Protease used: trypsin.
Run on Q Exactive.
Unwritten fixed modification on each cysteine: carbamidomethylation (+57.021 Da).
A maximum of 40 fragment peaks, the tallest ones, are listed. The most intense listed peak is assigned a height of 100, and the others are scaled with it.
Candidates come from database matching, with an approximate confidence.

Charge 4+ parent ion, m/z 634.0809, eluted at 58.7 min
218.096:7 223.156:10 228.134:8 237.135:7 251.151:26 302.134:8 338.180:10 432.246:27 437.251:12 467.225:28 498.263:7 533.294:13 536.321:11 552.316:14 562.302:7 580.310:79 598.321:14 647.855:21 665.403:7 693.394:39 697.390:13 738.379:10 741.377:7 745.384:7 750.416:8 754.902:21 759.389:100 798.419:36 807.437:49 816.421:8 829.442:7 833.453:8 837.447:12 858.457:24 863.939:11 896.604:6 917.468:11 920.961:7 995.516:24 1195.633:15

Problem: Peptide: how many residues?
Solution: Its length is 23 residues.

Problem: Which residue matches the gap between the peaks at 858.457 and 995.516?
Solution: The gap is 137.059, which matches histidine (H), residue mass 137.059.

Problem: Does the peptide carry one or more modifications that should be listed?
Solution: None.

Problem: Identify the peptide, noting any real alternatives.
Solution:
- HLSELLNMSDVVSLHVPETPSTK: 0.99

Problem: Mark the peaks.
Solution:
* 223.156 = a2
* 228.134 = internal-LN
* 237.135 = internal-HV
* 251.151 = b2
* 302.134 = internal-SDV
* 338.180 = b3
* 432.246 = y4
* 437.251 = internal-VSLH
* 467.225 = b4
* 498.263 = y9++
* 533.294 = y5
* 552.316 = a5
* 562.302 = b5-H2O
* 580.310 = b5
* 598.321 = y11++
* 647.855 = y12++
* 665.403 = a6
* 693.394 = b6
* 697.390 = y13++
* 741.377 = y7-H2O
* 754.902 = y14++
* 759.389 = y7
* 798.419 = y15++
* 807.437 = b7
* 858.457 = y8
* 863.939 = y16++
* 920.961 = y17++
* 995.516 = y9
* 1195.633 = y11

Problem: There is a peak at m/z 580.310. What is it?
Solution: m/z 580.310, ion b5, the first 5 residues (HLSEL), charge 1+.

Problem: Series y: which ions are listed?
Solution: y4, y5, y7, y8, y9, y11, y12, y13, y14, y15, y16 and y17.

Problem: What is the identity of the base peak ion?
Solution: The signal at m/z 759.389 is annotated y7: the last 7 residues (PETPSTK), charge 1+.